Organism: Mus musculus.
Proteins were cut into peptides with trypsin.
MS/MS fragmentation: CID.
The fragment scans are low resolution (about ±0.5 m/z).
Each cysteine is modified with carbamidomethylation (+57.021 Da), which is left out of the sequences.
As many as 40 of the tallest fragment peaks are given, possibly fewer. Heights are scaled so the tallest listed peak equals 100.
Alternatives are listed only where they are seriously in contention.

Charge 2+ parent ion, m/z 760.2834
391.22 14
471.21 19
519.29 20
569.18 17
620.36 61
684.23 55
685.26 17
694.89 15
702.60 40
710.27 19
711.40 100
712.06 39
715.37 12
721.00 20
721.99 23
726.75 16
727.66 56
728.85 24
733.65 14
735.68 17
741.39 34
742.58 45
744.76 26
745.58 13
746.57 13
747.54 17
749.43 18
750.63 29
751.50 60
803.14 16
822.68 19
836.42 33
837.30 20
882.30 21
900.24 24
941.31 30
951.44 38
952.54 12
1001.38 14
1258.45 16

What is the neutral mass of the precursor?
1518.552 Da, calculated as (m/z − 1.00728) × 2.

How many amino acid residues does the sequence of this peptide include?
12 amino acid residues.

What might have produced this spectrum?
{"(pyro)-QET(ph)FDSETQESR": "near certain, 99%"}

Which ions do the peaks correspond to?
711.40 (precursor-98^2+) | 620.36 (y(5)) | 751.50 (precursor-18^2+) | 684.23 (b(5)) | 951.44 (y(8)) | 836.42 (y(7)) | 900.24 (b(7)) | 882.30 (b(7)-18) | 837.30 (y(7) 13C) | 519.29 (y(4)) | 471.21 (b(4)-98) | 749.43 (y(6)) | 569.18 (b(4)) | 685.26 (b(5) 13C) | 1258.45 (b(10)) | 391.22 (y(3)) | 1001.38 (b(8)) | 952.54 (y(8) 13C)